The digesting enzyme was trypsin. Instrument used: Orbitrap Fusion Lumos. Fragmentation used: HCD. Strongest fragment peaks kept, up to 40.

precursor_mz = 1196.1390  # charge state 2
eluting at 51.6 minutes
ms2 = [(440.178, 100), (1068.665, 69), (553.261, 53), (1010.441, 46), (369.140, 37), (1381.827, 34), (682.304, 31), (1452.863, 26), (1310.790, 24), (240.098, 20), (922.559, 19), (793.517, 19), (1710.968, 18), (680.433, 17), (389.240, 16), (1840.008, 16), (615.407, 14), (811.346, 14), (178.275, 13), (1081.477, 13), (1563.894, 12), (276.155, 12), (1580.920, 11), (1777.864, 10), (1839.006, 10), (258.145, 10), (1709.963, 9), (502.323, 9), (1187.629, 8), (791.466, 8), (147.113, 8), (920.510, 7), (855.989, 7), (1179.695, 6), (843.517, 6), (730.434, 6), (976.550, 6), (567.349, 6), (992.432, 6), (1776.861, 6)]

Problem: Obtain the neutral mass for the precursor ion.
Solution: Computed: 2390.263 Da. Method: (m/z − 1.00728) × 2.

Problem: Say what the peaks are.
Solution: y1 at 147.113, y2 at 276.155, y3 at 389.240, y4 at 502.323, y5 at 615.407, y6 at 730.434, y7 at 843.517, y9 at 1068.665, y11 at 1310.790, y12 at 1381.827, y13 at 1452.863, y14 at 1580.920, y15 at 1709.963, y16 at 1839.006, y17++ at 976.550, b2 at 240.098, b3 at 369.140, b4 at 440.178, b5 at 553.261, b6 at 682.304, b7 at 811.346, b9 at 1010.441, b10 at 1081.477, b16 at 1776.861, y2-H2O at 258.145, y10-H2O at 1179.695, y14-NH3 at 1563.894, b9-H2O at 992.432, prec-NH3++ at 1187.629, int. PKLDL at 567.349, int. PKLDLL at 680.433, y15 isotope at 1710.968, b16 isotope at 1777.864, y16 isotope at 1840.008

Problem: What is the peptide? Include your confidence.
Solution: (pyro)-QQEALEEQAALEPKLDLLLEK
Posterior probability: 0.99

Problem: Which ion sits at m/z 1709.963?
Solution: The signal at m/z 1709.963 corresponds to y15, namely the last 15 residues (EQAALEPKLDLLLEK), charge 1+.